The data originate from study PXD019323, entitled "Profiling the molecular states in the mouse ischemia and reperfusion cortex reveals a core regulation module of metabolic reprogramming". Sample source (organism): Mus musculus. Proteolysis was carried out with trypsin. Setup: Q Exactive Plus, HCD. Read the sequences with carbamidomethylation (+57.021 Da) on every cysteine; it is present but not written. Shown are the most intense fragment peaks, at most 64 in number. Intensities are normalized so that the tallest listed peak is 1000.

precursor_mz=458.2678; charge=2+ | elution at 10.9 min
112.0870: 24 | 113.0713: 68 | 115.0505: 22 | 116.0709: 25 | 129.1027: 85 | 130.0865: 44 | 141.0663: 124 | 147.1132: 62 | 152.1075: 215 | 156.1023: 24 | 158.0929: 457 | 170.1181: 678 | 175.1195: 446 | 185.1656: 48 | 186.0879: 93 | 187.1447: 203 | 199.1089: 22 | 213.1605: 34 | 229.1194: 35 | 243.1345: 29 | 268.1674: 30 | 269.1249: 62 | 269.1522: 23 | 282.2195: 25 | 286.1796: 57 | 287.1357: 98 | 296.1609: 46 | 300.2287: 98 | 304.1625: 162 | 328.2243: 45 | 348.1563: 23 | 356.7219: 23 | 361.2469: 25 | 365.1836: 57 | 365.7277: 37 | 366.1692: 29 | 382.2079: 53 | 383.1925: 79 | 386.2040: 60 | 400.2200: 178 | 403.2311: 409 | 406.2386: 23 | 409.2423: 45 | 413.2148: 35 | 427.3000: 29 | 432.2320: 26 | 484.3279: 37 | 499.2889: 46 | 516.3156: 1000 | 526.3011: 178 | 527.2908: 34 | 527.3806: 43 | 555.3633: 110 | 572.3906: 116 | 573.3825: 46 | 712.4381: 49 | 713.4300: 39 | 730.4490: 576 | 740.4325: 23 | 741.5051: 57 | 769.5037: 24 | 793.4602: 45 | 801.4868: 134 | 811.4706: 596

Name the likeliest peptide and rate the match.
  NAK(+86.04)LVER	90%

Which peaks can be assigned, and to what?
175.1195 (y1) | 304.1625 (y2) | 403.2311 (y3) | 516.3156 (y4) | 730.4490 (y5) | 365.7277 (y5(2+)) | 801.4868 (y6) | 186.0879 (b2) | 400.2200 (b3) | 287.1357 (y2-NH3) | 386.2040 (y3-NH3) | 499.2889 (y4-NH3) | 712.4381 (y5-H2O) | 356.7219 (y5-H2O(2+)) | 382.2079 (b3-H2O) | 383.1925 (b3-NH3) | 158.0929 (a2) | 185.1656 (internal LV-CO) | 213.1605 (internal LV) | 229.1194 (internal VE) | 286.1796 (internal AK(+86.04)) | 300.2287 (internal K(+86.04)L-CO) | 328.2243 (internal K(+86.04)L) | 112.0870 (immonium R-NH3)

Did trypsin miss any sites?
The peptide contains none.

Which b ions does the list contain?
b2 and b3.

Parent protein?
Rap1 GTPase-GDP dissociation stimulator 1 (Rap1gds1, E9Q912), residues 443 to 449; it is shared, with other genes numbering 1.